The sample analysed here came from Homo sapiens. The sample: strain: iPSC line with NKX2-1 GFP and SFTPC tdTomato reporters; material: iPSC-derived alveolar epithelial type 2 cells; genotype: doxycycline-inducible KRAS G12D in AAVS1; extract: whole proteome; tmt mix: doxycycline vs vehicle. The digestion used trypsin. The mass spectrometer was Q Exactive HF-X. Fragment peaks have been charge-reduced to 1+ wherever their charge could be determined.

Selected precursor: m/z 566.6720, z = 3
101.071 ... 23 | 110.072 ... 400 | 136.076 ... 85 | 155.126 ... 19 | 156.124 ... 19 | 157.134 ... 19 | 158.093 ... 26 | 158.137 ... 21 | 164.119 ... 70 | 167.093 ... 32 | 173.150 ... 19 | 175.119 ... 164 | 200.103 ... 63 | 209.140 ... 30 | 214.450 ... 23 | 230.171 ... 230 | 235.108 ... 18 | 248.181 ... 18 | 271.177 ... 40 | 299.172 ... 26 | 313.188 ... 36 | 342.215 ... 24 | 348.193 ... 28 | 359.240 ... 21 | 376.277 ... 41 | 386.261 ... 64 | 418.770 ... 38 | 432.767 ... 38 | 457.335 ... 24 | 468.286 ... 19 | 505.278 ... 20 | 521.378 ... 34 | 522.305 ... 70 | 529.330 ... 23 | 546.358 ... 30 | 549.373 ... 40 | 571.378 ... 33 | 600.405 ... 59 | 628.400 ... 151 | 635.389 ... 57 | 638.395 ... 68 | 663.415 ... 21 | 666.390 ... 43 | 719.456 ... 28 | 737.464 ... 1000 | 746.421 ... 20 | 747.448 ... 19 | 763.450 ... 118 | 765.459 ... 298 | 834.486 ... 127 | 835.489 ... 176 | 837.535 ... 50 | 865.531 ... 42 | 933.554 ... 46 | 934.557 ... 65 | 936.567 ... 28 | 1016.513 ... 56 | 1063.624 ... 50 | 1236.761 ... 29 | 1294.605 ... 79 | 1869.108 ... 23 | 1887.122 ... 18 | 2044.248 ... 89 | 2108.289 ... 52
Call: VK[+229.1629]GGGHVAQIYAIR
Confidence in the match: 0.99
Modifications: a TMT 6/10/11-plex tag on K2
Matched intensity: 69%
Bond coverage: 10 of 13
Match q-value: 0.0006
Ions assigned:
101.071 ... 23 "imm Q" | 110.072 ... 400 "imm H" | 136.076 ... 85 "imm Y" | 155.126 ... 19 "?" | 156.124 ... 19 "?" | 157.134 ... 19 "?" | 158.093 ... 26 "y1-17" | 158.137 ... 21 "?" | 164.119 ... 70 "?" | 167.093 ... 32 "?" | 173.150 ... 19 "?" | 175.119 ... 164 "y1" | 200.103 ... 63 "?" | 209.140 ... 30 "?" | 214.450 ... 23 "?" | 230.171 ... 230 "whole tag" | 235.108 ... 18 "?" | 248.181 ... 18 "?" | 271.177 ... 40 "y2-17" | 299.172 ... 26 "internal VAQ" | 313.188 ... 36 "internal AQI" | 342.215 ... 24 "y3-17" | 348.193 ... 28 "internal IYA" | 359.240 ... 21 "y3" | 376.277 ... 41 "?" | 386.261 ... 64 "?" | 418.770 ... 38 "?" | 432.767 ... 38 "b7^2" | 457.335 ... 24 "b2" | 468.286 ... 19 "b8^2" | 505.278 ... 20 "y4-17" | 521.378 ... 34 "?" | 522.305 ... 70 "y4" | 529.330 ... 23 "internal K[+229.1629]GGG" | 546.358 ... 30 "?" | 549.373 ... 40 "?" | 571.378 ... 33 "b4" | 600.405 ... 59 "a5" | 628.400 ... 151 "b5" | 635.389 ... 57 "y5" | 638.395 ... 68 "?" | 663.415 ... 21 "?" | 666.390 ... 43 "?" | 719.456 ... 28 "?" | 737.464 ... 1000 "a6" | 746.421 ... 20 "y6-17" | 747.448 ... 19 "b6-18" | 763.450 ... 118 "y6" | 765.459 ... 298 "b6" | 834.486 ... 127 "y7" | 835.489 ... 176 "?" | 837.535 ... 50 "?" | 865.531 ... 42 "?" | 933.554 ... 46 "y8" | 934.557 ... 65 "?" | 936.567 ... 28 "?" | 1016.513 ... 56 "?" | 1063.624 ... 50 "b9" | 1236.761 ... 29 "?" | 1294.605 ... 79 "?" | 1869.108 ... 23 "?" | 1887.122 ... 18 "?" | 2044.248 ... 89 "?" | 2108.289 ... 52 "?"